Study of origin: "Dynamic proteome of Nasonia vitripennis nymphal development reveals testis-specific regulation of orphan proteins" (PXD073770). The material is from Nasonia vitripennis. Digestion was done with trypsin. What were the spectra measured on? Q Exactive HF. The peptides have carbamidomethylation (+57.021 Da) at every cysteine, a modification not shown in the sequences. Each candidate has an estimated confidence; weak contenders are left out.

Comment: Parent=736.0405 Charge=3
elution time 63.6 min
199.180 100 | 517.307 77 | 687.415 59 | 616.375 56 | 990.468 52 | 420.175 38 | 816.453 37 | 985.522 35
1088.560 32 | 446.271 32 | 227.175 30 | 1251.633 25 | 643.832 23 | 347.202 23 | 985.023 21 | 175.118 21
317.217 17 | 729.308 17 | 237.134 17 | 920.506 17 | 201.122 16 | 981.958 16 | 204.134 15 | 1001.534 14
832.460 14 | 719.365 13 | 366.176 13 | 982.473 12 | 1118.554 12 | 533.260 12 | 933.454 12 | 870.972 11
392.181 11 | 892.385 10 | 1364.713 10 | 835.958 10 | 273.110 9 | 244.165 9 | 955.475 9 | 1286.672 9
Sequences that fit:
  LINGFCHLYSGQEAVAVATR, firm
Monoisotopic mass: 2205.1001 Da
Intensity explained: 63%
Cleavages seen: 13 of 19
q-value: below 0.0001
Observed mass: 2205.100 Da
What each peak is: 175.118 y1, 347.202 y3, 446.271 y4, 517.307 y5, 616.375 y6, 687.415 y7, 816.453 y8, 1001.534 y10, 1088.560 y11, 1251.633 y12, 1364.713 y13, 933.454 y17++, 990.468 y18++, 227.175 b2, 955.475 b8, 981.958 y18-NH3++, 199.180 a2